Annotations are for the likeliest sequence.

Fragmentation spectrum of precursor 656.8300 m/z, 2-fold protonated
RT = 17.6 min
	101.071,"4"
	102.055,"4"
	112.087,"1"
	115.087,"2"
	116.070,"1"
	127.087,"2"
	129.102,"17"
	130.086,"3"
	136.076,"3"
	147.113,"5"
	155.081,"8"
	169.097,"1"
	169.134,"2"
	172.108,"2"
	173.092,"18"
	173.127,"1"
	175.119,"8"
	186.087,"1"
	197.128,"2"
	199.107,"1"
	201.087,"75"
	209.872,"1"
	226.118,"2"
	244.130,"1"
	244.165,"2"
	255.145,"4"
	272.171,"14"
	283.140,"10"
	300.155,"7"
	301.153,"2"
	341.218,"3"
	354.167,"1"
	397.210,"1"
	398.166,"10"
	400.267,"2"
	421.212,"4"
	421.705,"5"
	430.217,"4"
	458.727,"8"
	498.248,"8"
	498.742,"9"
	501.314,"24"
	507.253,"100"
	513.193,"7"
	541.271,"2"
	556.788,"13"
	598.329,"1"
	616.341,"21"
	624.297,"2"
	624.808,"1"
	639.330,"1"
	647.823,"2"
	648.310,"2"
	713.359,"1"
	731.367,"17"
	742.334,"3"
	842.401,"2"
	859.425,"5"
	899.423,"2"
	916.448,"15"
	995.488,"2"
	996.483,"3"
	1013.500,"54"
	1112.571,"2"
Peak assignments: 175.12 y1, 272.17 y2, 400.27 y3, 501.31 y4, 616.34 y5, 731.37 y6, 859.43 y7, 430.22 y7²⁺, 916.45 y8, 458.73 y8²⁺, 1013.50 y9, 507.25 y9²⁺, 1112.57 y10, 556.79 y10²⁺, 201.09 b2, 300.16 b3, 397.21 b4, 255.15 y2-NH3, 598.33 y5-H2O, 713.36 y6-H2O, 842.40 y7-NH3, 421.21 y7-H2O²⁺, 421.71 y7-NH3²⁺, 899.42 y8-NH3, 995.49 y9-H2O, 498.25 y9-H2O²⁺, 498.74 y9-NH3²⁺, 173.09 a2, 647.82 parent-H2O²⁺, 648.31 parent-NH3²⁺, 127.09 int. PG-CO, 155.08 int. PG, 169.13 int. VP-CO, 186.09 int. GQ, 197.13 int. VP, 283.14 int. PGQ, 398.17 int. PGQD, 513.19 int. PGQDN(+0.98), 101.07 imm. Q, 102.06 imm. E, 112.09 imm. R-NH3
Proposed sequence: AEVPGQDN(+0.98)TKPR (confidence 99%)
Molecular formula: C54H89N17O21; Calculated mass: 1311.6419 Da; Mass error: +2.7 ppm; Bonds covered: 10 of 11; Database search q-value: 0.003; Precursor neutral mass: 1311.645 Da

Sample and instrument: Sample details: organism: Homo sapiens; material: dental calculus; extract: EDTA demineralization, FASP tryptic digest. Digestion was done with trypsin. The data come from Q Exactive HF.